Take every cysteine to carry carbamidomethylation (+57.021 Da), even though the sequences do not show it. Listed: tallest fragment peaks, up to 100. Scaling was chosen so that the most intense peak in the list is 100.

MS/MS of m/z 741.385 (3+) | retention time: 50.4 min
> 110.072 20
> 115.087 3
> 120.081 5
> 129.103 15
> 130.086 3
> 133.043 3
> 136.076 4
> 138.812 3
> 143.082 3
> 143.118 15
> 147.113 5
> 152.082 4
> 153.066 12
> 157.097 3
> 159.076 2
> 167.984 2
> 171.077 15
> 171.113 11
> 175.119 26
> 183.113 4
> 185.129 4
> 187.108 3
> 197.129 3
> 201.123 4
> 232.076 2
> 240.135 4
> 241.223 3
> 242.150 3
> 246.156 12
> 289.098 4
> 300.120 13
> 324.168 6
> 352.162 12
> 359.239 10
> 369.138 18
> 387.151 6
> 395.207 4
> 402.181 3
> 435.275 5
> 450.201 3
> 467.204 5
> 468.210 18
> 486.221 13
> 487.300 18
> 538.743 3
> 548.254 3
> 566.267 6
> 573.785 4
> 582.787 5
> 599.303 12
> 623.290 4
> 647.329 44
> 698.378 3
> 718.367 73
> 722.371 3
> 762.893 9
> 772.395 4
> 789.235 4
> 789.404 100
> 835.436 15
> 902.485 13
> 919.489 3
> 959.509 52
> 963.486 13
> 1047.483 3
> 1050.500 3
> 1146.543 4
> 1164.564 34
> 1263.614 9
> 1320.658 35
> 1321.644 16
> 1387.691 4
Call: (+42.01)-AGESVLVHGASGGVGLAACQIAR, highly likely, 90%
PTMs: acetylation on the N-terminus | Molecular formula: C93H156N30O31S | Bonds covered: 18 of 22 | Protein's organism: Homo sapiens
Ions assigned: y_1 (175.119), y_2 (246.156), y_3 (359.239), y_4 (487.300), y_5 (647.329), y_5++ (324.168), y_6 (718.367), y_7 (789.404), y_7++ (395.207), y_8 (902.485), y_9 (959.509), y_16++ (762.893), b_2 (171.077), b_3 (300.120), b_4 (387.151), b_5 (486.221), b_6 (599.303), b_7 (698.378), b_8 (835.436), b_10 (963.486), b_13 (1164.564), b_13++ (582.787), b_15 (1320.658), b_2-H2O (153.066), b_4-H2O (369.138), b_5-H2O (468.210), b_13-H2O (1146.543), b_13-H2O++ (573.785), a_2 (143.082), GV-CO internal (129.103), GL-CO internal (143.118), GV internal (157.097), AS internal (159.076), GL internal (171.113), LA internal (185.129), SV internal (187.108), AC internal (232.076), QI internal (242.150), CQ internal (289.098), CQI internal (402.181), imm(H) (110.072), imm(C(cam)) (133.043)

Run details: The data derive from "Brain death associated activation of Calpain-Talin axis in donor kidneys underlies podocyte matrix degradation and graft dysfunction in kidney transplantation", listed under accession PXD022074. Taxonomy: Homo sapiens. Experimental condition: run type: fraction series; material: kidney cortex biopsy, pooled; fraction: gel slice 16. enzyme=trypsin. Acquisition was done on Q Exactive HF.